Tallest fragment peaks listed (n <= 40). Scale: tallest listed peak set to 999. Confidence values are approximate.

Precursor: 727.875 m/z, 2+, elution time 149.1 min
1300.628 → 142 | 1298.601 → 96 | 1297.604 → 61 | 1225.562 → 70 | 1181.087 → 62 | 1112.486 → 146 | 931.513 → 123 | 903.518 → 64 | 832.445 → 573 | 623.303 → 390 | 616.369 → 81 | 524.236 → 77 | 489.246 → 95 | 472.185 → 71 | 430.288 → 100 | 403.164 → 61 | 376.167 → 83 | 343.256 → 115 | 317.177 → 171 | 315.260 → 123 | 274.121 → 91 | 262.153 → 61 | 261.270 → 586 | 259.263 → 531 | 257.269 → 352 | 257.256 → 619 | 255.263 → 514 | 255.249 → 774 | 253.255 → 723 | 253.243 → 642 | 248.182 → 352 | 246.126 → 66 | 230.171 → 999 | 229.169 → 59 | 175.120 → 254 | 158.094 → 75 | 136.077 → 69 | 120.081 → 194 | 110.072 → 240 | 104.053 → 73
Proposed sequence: [TMT6plex]-LSWTDVMMSR
ID confidence: 99%
Competing matches: -
Modified residues: a TMT 6/10/11-plex tag on the N-terminus; Theoretical neutral mass: 1453.7260 Da; Share of listed intensity explained: 34%; Cleavages seen: 7 of 9; Measured neutral mass: 1453.735 Da; Stretches of unproven order: T4-D5
Peak labels:
1300.628 → 142 "?" | 1298.601 → 96 "?" | 1297.604 → 61 "?" | 1225.562 → 70 "?" | 1181.087 → 62 "?" | 1112.486 → 146 "y(9)" | 931.513 → 123 "b(6)" | 903.518 → 64 "a(6)" | 832.445 → 573 "b(5)" | 623.303 → 390 "y(5)" | 616.369 → 81 "b(3)" | 524.236 → 77 "y(4)" | 489.246 → 95 "?" | 472.185 → 71 "?" | 430.288 → 100 "b(2)" | 403.164 → 61 "int(WTD)" | 376.167 → 83 "y(3)-NH3" | 343.256 → 115 "b(1)" | 317.177 → 171 "?" | 315.260 → 123 "a(1)" | 274.121 → 91 "?" | 262.153 → 61 "y(2)" | 261.270 → 586 "?" | 259.263 → 531 "?" | 257.269 → 352 "?" | 257.256 → 619 "?" | 255.263 → 514 "?" | 255.249 → 774 "?" | 253.255 → 723 "?" | 253.243 → 642 "?" | 248.182 → 352 "?" | 246.126 → 66 "?" | 230.171 → 999 "whole tag" | 229.169 → 59 "?" | 175.120 → 254 "y(1)" | 158.094 → 75 "y(1)-NH3" | 136.077 → 69 "?" | 120.081 → 194 "?" | 110.072 → 240 "?" | 104.053 → 73 "immonium M"

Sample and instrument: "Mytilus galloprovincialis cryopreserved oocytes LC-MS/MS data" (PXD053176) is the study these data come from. This one is from Mytilus galloprovincialis. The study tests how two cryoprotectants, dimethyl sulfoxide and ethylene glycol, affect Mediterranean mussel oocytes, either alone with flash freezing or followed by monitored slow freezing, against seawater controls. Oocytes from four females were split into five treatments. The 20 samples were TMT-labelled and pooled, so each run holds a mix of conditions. Experimental condition: material: oocytes; multiplexed conditions: seawater control, DMSO 1.5 M, ethylene glycol 1.5 M, each cryoprotectant with flash freezing or monitored slow freezing; fraction: 8. Peptides were produced with trypsin as the protease. MS used: LTQ Orbitrap Elite.